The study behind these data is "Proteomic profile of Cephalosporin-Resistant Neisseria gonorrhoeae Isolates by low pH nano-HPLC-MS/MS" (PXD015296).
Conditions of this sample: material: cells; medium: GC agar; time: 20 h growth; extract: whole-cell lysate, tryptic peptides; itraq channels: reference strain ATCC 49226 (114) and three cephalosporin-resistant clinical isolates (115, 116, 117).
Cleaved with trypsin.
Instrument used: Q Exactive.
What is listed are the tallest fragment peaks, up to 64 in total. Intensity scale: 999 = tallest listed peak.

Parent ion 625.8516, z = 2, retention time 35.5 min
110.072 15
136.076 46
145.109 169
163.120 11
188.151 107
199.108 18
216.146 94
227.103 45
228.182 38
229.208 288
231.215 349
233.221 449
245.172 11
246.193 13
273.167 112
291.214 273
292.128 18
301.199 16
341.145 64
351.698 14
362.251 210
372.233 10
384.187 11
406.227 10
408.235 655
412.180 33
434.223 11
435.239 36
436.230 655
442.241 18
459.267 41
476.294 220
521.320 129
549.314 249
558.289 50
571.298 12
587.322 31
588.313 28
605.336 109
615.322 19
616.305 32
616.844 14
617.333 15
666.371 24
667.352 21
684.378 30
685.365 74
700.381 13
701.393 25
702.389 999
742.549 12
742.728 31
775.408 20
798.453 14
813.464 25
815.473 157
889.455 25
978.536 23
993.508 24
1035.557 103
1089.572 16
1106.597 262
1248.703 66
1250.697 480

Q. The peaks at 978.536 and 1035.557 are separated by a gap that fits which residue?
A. The residue matching the gap of 57.021 is glycine (G), residue mass 57.021.

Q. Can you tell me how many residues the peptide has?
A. A total of 9 residues.

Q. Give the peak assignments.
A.
136.076 immonium Y
145.109 whole tag
188.151 a1
199.108 int PE-28
216.146 b1
227.103 int PE
245.172 a2
273.167 b2
291.214 y1
341.145 int PEN
351.698 y5^2
362.251 y2
408.235 y6^2
412.180 int PENA
436.230 b3
459.267 y3-17
476.294 y3
521.320 a4
549.314 b4
587.322 y4-18
588.313 y4-17
605.336 y4
616.844 prec-18^2
617.333 prec-17^2
684.378 y5-18
685.365 y5-17
702.389 y5
775.408 b6
798.453 y6-17
815.473 y6
889.455 b7
978.536 y7
1035.557 y8
1250.697 prec

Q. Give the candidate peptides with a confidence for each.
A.
1. [iTRAQ4plex]-AGYLPENAK[iTRAQ4plex] | 0.99

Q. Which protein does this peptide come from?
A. Arginine--tRNA ligase (argS, B4RL22), residues 354 to 362.

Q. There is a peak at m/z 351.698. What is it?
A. For m/z 351.698, the assignment is y5^2: the last 5 residues (PENAK), charge 2+.